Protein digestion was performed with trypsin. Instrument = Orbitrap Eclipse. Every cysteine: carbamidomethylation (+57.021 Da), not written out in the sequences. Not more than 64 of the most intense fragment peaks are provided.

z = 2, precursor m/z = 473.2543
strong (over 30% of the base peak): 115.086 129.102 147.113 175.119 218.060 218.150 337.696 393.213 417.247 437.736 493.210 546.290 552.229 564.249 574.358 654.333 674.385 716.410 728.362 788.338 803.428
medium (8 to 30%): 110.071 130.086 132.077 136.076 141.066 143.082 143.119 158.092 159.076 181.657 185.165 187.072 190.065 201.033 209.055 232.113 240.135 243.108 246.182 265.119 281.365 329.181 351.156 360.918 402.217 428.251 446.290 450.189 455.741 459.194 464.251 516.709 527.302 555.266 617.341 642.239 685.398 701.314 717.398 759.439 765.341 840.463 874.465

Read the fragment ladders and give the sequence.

A precursor at m/z 473.2543 with charge 2+ means a neutral mass of 944.494 Da.

The y ions, taken from the C-terminus, build up from water plus a proton (19.018):
y1 175.119: +156.101 = R
y3 417.247: +242.128 = possibly E + L/I, or K + N (order not shown)
y4 546.290: +129.043 = E
y5 674.385: +128.095 = K
y6 803.428: +129.043 = E
y7 874.465: +71.037 = A
What remains between the final y ion and the whole peptide (MH+)? 71.04 = A

These steps get as far as AAEKE<gap 242.128>R, leaving the gaps open.

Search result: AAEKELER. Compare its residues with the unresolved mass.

Gap 242.128 -> LE (242.127)
Peptide mass: 944.493 Da (calculated).

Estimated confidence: confident
Interpreted peaks:
y4: 546.290
y5: 674.385
y6: 803.428
y1: 175.119
y6-H2O^2: 393.213
y3: 417.247
y7^2: 437.736
a2: 115.086
y5^2: 337.696
b2: 143.082
y6^2: 402.217
y5-NH3^2: 329.181
prec-H2O^2: 464.251
y7: 874.465
y1-NH3: 158.092